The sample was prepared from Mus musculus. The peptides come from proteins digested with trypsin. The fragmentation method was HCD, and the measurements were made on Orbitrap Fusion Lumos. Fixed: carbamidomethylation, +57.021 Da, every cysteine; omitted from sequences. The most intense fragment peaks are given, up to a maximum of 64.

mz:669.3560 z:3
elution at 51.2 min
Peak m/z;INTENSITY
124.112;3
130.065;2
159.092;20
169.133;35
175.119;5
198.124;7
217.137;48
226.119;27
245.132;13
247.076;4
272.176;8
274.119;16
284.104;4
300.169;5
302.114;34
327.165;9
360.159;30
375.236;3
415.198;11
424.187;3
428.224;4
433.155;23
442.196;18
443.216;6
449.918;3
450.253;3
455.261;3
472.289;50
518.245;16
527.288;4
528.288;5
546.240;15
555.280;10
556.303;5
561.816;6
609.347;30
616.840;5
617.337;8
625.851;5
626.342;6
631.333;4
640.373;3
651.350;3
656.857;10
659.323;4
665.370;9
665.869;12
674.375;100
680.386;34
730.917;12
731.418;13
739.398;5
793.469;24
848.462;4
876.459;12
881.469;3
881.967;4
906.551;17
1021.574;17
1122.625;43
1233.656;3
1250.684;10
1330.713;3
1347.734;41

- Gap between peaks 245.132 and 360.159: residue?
  The gap comes to 115.027. The residue that fits is aspartate (D), residue mass 115.027.

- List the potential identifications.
  - IMDWLPQTDLLAHPSIR (0.99)

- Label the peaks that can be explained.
  674.375 is y12(2+) | 472.289 is y4 | 217.137 is a2 | 1122.625 is y10 | 1347.734 is y12 | 680.386 is y6 | 302.114 is int DW | 360.159 is b3 | 609.347 is y5 | 226.119 is int PQ | 793.469 is y7 | 433.155 is int MDW | 159.092 is imm(W) | 442.196 is int PQTD | 1021.574 is y9 | 906.551 is y8 | 274.119 is int DW-CO | 518.245 is a4 | 546.240 is b4 | 731.418 is y13(2+) 13C | 245.132 is b2 | 730.917 is y13(2+) | 665.869 is y12-H2O(2+) 13C | 415.198 is int DWL | 555.280 is int PQTDL | 1250.684 is y11 | 665.370 is y12-H2O(2+) | 327.165 is int PQT | 617.337 is y11-NH3(2+) | 272.176 is int WL-CO | 198.124 is int PQ-CO | 561.816 is y10(2+) | 616.840 is y11-H2O(2+) | 300.169 is int WL | 175.119 is y1 | 625.851 is y11(2+) | 247.076 is int MD | 881.967 is y15(2+) 13C | 659.323 is b5 | 455.261 is y4-NH3 | 1233.656 is y11-NH3 | 881.469 is y15(2+) | 1330.713 is y12-NH3 | 375.236 is y3

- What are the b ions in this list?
  b2, b3, b4 and b5.

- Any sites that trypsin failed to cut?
  None.

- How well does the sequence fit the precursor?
  The m/z calculates to 669.3558, so the error is +0.3 ppm.

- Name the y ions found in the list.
  y1, y3, y4, y5, y6, y7, y8, y9, y10, y11, y12, y13 and y15.